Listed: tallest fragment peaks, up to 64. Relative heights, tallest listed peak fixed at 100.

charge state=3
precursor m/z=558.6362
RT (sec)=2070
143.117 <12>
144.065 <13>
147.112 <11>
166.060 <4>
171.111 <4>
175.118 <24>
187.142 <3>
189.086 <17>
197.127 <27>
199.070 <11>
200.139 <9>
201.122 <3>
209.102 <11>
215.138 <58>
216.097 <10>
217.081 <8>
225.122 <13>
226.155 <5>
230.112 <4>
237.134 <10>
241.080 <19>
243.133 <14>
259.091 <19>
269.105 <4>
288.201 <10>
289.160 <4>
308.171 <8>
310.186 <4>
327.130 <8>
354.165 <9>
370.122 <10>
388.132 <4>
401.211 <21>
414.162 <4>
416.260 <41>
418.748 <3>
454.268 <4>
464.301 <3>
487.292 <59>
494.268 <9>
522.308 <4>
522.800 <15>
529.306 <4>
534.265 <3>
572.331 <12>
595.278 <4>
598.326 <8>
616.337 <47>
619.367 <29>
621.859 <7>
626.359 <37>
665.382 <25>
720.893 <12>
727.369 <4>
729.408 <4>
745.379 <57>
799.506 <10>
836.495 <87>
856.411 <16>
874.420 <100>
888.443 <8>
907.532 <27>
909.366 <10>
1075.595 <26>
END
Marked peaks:
mz,ion
836.50,y7
626.36,y5
907.53,y8
665.38,y12(2+)
175.12,y1
401.21,y3
189.09,a2
522.80,y9(2+)
720.89,y13-NH3(2+)
572.33,y10(2+)
199.07,b2-H2O
327.13,b3-H2O
308.17,internal VHA
217.08,b2
621.86,y11(2+)
454.27,y8(2+)
414.16,b4-H2O
729.41,y13(2+)
529.31,y4
418.75,y7(2+)
Possible sequences:
1. DTQSVVHAPLPKPER | very high
Modified residues: none
Calculated monoisotopic mass: 1672.8897 Da
Precursor error: -1.7 ppm
Bonds covered: 11 of 14
Precursor neutral mass: 1672.887 Da
Residues whose order the peaks leave open: D1-T2, P9-L10, P13-E14

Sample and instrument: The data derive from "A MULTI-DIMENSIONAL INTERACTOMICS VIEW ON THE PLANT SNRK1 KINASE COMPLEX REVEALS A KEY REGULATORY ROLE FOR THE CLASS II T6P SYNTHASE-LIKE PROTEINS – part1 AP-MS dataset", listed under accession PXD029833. Sample source (organism): Arabidopsis thaliana. Digestion protease: trypsin.